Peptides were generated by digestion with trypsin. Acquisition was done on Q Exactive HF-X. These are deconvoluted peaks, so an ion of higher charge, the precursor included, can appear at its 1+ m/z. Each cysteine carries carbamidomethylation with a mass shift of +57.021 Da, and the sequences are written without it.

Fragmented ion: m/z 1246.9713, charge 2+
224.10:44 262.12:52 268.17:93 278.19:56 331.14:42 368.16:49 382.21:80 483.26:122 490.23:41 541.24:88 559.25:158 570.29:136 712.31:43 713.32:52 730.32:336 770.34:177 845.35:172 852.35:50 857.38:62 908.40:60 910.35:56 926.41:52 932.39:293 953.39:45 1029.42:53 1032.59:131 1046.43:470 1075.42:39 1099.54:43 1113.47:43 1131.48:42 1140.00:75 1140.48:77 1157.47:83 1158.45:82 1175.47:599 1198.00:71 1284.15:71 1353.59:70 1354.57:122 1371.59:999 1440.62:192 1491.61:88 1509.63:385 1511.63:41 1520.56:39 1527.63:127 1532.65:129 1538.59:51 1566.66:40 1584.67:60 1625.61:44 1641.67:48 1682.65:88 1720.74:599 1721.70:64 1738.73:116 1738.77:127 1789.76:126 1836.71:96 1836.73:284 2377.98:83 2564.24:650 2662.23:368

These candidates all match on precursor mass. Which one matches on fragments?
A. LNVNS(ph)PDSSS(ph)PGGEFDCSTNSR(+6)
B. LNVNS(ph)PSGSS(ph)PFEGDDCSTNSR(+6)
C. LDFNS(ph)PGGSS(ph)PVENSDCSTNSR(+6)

Option C, LDFNS(ph)PGGSS(ph)PVENSDCSTNSR(+6).

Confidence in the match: 99%
Ion assignments: 262.12 (int FN), 268.17 (y2), 382.21 (y3), 483.26 (y4), 490.23 (b4), 559.25 (b5-H3PO4), 570.29 (y5), 730.32 (y6), 770.34 (b8-H3PO4), 845.35 (y7), 857.38 (b9-H3PO4), 910.35 (y17-NH3 2+), 932.39 (y8), 1046.43 (y9), 1158.45 (y10-NH3), 1175.47 (y10), 1353.59 (y12-H2O), 1354.57 (y12-NH3), 1371.59 (y12), 1440.62 (y13-H3PO4), 1527.63 (y14-H3PO4), 1538.59 (y13), 1584.67 (y15-H3PO4), 1625.61 (y14), 1682.65 (y15), 1738.73 (y17-H3PO4), 1836.71 (y17)